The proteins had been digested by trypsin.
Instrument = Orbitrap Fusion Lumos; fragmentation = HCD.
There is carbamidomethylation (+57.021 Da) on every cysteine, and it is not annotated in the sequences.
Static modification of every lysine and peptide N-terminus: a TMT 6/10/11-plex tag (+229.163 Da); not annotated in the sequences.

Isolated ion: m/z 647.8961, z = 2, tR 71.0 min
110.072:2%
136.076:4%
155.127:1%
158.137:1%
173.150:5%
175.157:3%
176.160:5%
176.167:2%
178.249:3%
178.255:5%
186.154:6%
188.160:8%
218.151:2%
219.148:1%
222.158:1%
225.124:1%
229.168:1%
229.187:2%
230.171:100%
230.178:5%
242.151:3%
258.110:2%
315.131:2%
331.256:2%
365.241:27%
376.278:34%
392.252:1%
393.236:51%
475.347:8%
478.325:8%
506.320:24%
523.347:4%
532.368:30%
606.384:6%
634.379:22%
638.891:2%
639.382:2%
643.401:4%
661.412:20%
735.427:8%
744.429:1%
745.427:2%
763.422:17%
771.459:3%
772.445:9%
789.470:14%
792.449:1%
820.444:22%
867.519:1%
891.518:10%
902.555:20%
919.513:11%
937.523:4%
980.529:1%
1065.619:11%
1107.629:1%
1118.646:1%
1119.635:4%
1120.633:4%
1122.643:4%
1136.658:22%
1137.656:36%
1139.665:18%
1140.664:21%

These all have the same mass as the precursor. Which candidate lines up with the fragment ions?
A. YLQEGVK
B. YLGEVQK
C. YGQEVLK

A, sequence YLQEGVK. Ion matches (b and y): 12 for A, 6 for B and 4 for C.

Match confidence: 99%
What each peak is: 136.076 = imm Y, 230.171 = whole tag, 242.151 = internal LQ, 258.110 = internal QE, 315.131 = internal QEG, 365.241 = a1, 376.278 = y1, 393.236 = b1, 475.347 = y2, 478.325 = a2, 506.320 = b2, 532.368 = y3, 606.384 = a3, 634.379 = b3, 638.891 = parent-H2O²⁺, 639.382 = parent-NH3²⁺, 643.401 = y4-H2O, 661.412 = y4, 735.427 = a4, 763.422 = b4, 771.459 = y5-H2O, 772.445 = y5-NH3, 789.470 = y5, 792.449 = a5, 820.444 = b5, 891.518 = a6, 902.555 = y6, 919.513 = b6